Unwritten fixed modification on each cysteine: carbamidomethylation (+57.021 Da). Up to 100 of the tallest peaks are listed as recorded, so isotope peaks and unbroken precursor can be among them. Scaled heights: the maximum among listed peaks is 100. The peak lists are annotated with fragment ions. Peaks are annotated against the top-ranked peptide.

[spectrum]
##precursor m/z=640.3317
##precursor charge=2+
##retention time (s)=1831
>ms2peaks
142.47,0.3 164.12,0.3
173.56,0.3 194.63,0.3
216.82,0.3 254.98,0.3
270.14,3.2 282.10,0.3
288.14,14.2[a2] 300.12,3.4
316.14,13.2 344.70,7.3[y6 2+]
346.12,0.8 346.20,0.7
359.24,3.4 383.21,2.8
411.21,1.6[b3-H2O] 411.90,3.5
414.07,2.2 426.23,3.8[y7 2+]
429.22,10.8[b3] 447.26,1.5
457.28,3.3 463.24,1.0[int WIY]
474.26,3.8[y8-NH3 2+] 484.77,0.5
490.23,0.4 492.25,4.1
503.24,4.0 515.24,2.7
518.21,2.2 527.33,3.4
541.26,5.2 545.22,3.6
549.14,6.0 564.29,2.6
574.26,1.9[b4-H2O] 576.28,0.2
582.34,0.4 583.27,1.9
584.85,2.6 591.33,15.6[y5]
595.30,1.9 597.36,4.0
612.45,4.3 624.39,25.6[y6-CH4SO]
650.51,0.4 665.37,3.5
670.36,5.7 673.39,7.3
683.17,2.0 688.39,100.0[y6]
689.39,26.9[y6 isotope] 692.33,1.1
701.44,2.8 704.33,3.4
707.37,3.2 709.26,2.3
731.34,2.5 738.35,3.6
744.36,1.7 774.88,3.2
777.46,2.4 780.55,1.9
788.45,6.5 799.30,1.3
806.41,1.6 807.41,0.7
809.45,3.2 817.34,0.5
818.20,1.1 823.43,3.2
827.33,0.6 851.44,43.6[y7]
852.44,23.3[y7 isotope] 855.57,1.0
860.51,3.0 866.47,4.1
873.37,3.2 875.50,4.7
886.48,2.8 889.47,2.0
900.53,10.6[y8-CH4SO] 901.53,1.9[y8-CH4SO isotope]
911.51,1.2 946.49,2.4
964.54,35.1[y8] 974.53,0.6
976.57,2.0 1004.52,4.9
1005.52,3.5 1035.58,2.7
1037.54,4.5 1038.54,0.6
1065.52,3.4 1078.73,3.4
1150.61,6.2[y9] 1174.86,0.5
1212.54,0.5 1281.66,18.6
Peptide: EWIYPVVM[Oxidation]AR - very high, 99%
Modifications: oxidation on M8; Monoisotopic mass: 1278.6431 Da; Precursor error: +4.5 ppm; Explained intensity: 60%; Measured neutral mass: 1278.649 Da; Stretches of unproven order: V6-R10

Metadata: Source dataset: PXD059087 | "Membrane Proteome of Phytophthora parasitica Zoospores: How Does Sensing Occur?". Material from Phytophthora nicotianae was analysed. Conditions of this sample: material: zoospore flagella membrane fraction; time: zoospore stage; medium: V8 liquid medium, then 2% water agar for 7 days, zoospores released in water; extract: membrane-enriched (Mem-PER), SDS-PAGE gel band in-gel tryptic digest. The digest was prepared with trypsin. The peptides were measured on timsTOF Pro.